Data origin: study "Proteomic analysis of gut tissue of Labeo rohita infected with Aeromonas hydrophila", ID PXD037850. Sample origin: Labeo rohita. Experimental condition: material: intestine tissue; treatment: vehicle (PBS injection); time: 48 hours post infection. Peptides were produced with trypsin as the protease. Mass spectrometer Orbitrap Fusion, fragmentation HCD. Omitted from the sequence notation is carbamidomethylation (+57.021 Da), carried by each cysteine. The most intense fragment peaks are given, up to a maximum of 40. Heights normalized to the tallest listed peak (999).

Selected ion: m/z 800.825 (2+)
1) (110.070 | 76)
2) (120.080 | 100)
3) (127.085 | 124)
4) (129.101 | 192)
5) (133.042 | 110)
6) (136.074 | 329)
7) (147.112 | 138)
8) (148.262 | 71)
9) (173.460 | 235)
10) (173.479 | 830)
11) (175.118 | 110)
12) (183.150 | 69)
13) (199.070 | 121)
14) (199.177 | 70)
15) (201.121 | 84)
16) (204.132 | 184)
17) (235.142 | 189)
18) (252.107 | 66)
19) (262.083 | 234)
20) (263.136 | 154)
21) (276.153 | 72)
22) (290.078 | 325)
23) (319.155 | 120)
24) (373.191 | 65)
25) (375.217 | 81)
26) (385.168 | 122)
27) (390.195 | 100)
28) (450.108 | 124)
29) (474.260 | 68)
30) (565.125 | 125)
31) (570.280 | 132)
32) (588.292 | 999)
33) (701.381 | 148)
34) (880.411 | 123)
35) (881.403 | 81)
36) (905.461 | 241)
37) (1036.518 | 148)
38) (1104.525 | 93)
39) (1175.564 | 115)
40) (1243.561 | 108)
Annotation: 147.11 is y1, 204.13 is y2, 319.16 is y3, 390.20 is y4, 588.29 is y6, 701.38 is y7, 905.46 is y9, 1036.52 is y10, 290.08 is b2, 450.11 is b3, 565.13 is b4, 129.10 is y1-H2O, 570.28 is y6-H2O, 133.04 is a1, 262.08 is a2, 385.17 is int(PTAD), 120.08 is imm F
Suggested sequence: CECDMGFIPTADGK 99%
PTMs: only the fixed ones
Elemental formula: C65H101N17O24S3
Monoisotopic mass: 1599.6368 Da
Explained intensity: 52%
Bond coverage: 10 of 13
Stretches of unproven order: C1-E2, G6-F7, P9-T10